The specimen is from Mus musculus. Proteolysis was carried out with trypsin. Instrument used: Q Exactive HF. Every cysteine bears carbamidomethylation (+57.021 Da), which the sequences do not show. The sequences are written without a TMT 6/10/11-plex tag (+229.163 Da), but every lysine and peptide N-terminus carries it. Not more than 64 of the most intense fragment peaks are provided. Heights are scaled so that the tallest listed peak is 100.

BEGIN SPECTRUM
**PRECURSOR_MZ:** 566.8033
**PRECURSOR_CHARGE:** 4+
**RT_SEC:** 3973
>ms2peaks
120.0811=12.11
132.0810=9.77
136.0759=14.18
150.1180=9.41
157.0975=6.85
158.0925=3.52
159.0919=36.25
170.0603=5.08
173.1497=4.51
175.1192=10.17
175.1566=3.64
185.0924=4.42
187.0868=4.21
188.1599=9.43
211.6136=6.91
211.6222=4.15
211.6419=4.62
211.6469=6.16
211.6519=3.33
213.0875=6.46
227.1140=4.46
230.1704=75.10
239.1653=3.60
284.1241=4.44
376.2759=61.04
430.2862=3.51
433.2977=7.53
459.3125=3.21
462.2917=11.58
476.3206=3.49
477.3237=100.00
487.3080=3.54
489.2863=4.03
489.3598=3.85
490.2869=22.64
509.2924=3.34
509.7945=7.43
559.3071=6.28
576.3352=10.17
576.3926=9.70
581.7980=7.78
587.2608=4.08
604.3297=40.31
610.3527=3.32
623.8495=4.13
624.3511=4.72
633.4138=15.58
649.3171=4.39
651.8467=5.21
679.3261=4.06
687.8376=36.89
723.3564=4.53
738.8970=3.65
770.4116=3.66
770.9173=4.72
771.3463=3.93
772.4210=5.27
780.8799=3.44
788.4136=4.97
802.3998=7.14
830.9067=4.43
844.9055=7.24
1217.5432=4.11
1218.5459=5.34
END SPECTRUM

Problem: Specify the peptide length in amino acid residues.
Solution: Length: 16 residues.

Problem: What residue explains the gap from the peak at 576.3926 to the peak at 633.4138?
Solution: The match is glycine (G): gap 57.0212, residue mass 57.0215.

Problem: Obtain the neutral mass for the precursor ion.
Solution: 2263.184 Da; that is (m/z − 1.00728) times 4.

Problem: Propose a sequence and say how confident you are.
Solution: {"PYNPSMSRPDAWGVTK": "99%"}

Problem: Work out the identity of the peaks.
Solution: Y immonium (136.0759), GV internal (157.0975), W immonium (159.0919), PS internal (185.0924), PD internal (213.0875), tag ion (230.1704), y2^2 (239.1653), PDA internal (284.1241), y1 (376.2759), y2-H2O (459.3125), a2 (462.2917), y2 (477.3237), b2 (490.2869), a3 (576.3352), y3 (576.3926), b8^2 (581.7980), b3 (604.3297), y4 (633.4138), b10-NH3^2 (679.3261), b10^2 (687.8376), b11^2 (723.3564), y11^2 (738.8970), b5-H2O (770.4116), b5 (788.4136), b13^2 (844.9055)